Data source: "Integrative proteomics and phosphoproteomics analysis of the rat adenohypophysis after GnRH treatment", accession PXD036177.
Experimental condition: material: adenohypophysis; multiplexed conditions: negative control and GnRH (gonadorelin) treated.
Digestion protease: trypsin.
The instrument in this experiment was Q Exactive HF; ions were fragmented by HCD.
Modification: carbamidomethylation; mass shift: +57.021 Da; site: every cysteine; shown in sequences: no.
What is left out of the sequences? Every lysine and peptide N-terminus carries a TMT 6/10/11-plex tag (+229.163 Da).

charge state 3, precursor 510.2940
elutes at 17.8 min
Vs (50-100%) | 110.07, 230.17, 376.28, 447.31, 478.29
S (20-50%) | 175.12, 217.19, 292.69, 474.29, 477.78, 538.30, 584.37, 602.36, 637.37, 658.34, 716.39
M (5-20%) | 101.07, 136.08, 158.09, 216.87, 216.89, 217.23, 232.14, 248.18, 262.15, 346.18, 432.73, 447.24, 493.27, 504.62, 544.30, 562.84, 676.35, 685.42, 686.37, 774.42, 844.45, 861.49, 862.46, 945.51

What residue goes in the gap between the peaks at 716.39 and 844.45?
Gap 128.06: glutamine (Q), residue mass 128.06.

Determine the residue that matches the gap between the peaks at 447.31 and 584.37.
Subtraction gives 137.06, which matches the residue mass of histidine (H) (137.06).

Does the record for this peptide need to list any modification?
No, there is none to report.

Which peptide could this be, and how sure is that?
PFQNQTHAK, 0.99

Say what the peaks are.
101.07,Imm-Q
110.07,Imm-H
230.17,intact tag
292.69,y_3(2+)
376.28,y_1
447.31,y_2
474.29,b_2
504.62,precursor-17(3+)
584.37,y_3
602.36,b_3
685.42,y_4
716.39,b_4
844.45,b_5

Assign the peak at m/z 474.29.
The peak at m/z 474.29 is assigned to b_2, which represents the first 2 residues (PF), charge 1+.

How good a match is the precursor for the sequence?
Calc. m/z 510.2927, error +2.5 ppm.

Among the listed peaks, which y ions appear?
y1, y2, y3 and y4.